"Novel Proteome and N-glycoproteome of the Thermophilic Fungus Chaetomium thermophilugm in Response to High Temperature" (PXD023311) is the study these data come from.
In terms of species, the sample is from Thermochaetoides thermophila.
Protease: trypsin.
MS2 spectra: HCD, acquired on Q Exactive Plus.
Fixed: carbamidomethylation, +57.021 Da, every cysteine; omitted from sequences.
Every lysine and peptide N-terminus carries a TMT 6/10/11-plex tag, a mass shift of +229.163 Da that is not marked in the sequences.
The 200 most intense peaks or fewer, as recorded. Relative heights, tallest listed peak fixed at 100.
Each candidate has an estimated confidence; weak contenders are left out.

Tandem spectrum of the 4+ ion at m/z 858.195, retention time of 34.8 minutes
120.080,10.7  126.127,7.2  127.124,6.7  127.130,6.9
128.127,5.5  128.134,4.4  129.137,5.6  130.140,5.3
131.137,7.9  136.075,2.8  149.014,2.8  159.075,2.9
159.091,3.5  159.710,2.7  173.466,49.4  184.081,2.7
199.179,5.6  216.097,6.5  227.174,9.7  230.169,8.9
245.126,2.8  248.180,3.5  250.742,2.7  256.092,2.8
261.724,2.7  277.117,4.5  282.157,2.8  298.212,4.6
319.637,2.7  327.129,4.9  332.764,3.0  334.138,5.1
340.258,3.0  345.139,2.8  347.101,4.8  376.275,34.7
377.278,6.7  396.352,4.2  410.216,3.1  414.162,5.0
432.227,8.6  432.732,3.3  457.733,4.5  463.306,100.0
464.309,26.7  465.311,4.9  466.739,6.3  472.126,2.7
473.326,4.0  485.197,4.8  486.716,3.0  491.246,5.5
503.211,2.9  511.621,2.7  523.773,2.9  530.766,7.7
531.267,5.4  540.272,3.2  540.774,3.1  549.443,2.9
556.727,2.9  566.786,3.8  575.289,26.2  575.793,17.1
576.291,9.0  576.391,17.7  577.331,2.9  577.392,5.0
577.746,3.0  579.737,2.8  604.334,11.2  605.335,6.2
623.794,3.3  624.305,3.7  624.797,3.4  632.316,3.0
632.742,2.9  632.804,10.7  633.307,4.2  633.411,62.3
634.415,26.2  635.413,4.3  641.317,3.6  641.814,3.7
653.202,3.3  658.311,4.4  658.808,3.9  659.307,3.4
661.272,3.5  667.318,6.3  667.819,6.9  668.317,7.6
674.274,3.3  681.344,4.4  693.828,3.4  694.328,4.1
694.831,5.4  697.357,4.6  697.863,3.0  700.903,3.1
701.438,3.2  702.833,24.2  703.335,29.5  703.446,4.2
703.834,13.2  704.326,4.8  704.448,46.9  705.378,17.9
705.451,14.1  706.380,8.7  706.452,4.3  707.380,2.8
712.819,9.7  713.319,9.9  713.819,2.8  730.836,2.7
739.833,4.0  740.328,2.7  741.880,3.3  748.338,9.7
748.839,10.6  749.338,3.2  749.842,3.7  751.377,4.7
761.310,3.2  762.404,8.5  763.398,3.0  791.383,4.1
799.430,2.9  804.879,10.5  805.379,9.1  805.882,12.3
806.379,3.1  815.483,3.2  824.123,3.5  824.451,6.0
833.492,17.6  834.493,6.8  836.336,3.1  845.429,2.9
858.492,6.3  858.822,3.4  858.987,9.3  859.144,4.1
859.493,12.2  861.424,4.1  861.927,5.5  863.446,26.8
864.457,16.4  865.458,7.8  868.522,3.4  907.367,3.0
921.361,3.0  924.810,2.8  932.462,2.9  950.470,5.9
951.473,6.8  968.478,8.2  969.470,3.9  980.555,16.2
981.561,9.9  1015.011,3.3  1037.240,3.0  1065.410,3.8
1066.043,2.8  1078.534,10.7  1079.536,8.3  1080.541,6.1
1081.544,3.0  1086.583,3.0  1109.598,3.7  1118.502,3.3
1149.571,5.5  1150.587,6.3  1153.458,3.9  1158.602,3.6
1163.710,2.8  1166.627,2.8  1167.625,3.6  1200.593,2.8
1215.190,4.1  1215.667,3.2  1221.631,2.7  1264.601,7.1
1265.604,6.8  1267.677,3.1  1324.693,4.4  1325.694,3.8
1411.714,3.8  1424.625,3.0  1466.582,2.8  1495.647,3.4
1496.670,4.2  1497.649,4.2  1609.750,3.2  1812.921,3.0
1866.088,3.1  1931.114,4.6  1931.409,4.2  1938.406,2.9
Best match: NM(ox)ITGTSQADCAILIIASGTGEFEAGISK
Probability correct: 99%
Molecular formula: C141[13C]8H247N35[15N]2O50S2; Monoisotopic mass: 3428.7573 Da; Intensity explained: 52%; Bonds covered: 23 of 28; Species: Chaetomium thermophilum
Peak annotations: 120.080 (immonium F), 126.127 (reporter ion), 127.124 (reporter ion), 127.130 (reporter ion), 128.127 (reporter ion), 128.134 (reporter ion), 129.137 (reporter ion), 130.140 (reporter ion), 131.137 (reporter ion), 159.075 (int TG), 199.179 (int IL-CO), 216.097 (int SQ), 227.174 (int IL), 230.169 (tag ion), 277.117 (int EF), 298.212 (int AIL), 334.138 (int GEF), 340.258 (int ILI), 345.139 (int GTGE), 347.101 (int ADC), 376.275 (y1), 377.278 (y1 isotope), 463.306 (y2), 464.309 (y2 isotope), 465.311 (y2 2nd isotope), 491.246 (b2), 576.391 (y3), 577.392 (y3 isotope), 604.334 (b3), 605.335 (b3 isotope), 633.411 (y4), 634.415 (y4 isotope), 635.413 (y4 2nd isotope), 697.357 (y12-H2O²⁺), 697.863 (y12-H2O²⁺ isotope), 704.448 (y5), 705.378 (b4), 705.451 (y5 isotope), 706.380 (b4 isotope), 706.452 (y5 2nd isotope), 707.380 (b4 2nd isotope), 741.880 (y13²⁺), 762.404 (b5), 815.483 (y6-H2O), 833.492 (y6), 834.493 (y6 isotope), 845.429 (b6-H2O), 863.446 (b6), 864.457 (b6 isotope), 865.458 (b6 2nd isotope), 932.462 (b7-H2O), 950.470 (b7), 951.473 (b7 isotope), 980.555 (y7), 981.561 (y7 isotope), 1078.534 (b8), 1079.536 (b8 isotope), 1080.541 (b8 2nd isotope), 1081.544 (b8 3rd isotope), 1109.598 (y8), 1149.571 (b9), 1166.627 (y9), 1167.625 (y9 isotope), 1264.601 (b10), 1265.604 (b10 isotope), 1267.677 (y10), 1324.693 (y11), 1325.694 (y11 isotope), 1411.714 (y12), 1424.625 (b11)